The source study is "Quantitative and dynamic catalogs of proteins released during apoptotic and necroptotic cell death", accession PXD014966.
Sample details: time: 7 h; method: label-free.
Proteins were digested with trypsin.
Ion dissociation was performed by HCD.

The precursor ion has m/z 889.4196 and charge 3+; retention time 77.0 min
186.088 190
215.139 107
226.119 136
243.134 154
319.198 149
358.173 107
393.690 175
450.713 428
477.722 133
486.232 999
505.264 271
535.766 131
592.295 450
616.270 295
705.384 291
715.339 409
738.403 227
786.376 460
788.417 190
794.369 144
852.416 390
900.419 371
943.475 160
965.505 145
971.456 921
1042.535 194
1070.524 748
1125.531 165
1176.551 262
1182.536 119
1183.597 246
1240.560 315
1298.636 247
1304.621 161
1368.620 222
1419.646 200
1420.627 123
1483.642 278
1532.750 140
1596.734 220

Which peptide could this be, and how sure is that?
1. RAEGSDVANAVLDGADC[Carbamidomethyl]IM[Oxidation]LSGETAK | 0.99

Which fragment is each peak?
186.088 internal AN | 319.198 y3 | 358.173 b7^2+ | 393.690 b8^2+ | 450.713 b9^2+ | 477.722 b10-NH3^2+ | 486.232 b10^2+ | 505.264 y5 | 535.766 b11^2+ | 592.295 y6 | 616.270 b6 | 705.384 y7 | 715.339 b7 | 786.376 b8 | 788.417 y8-CH4SO | 852.416 y8 | 900.419 b9 | 965.505 y9 | 971.456 b10 | 1042.535 a11 | 1070.524 b11 | 1125.531 y10 | 1240.560 y11 | 1298.636 b13 | 1304.621 y13-CH4SO | 1368.620 y13 | 1419.646 y14-CH4SO | 1483.642 y14 | 1596.734 y15

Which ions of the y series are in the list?
y3, y5, y6, y7, y8, y9, y10, y11, y13, y14 and y15.

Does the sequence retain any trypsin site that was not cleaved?
1 skipped, after R1.

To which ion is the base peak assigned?
m/z 486.232 is b10^2+: the first 10 residues (RAEGSDVANA), charge 2+.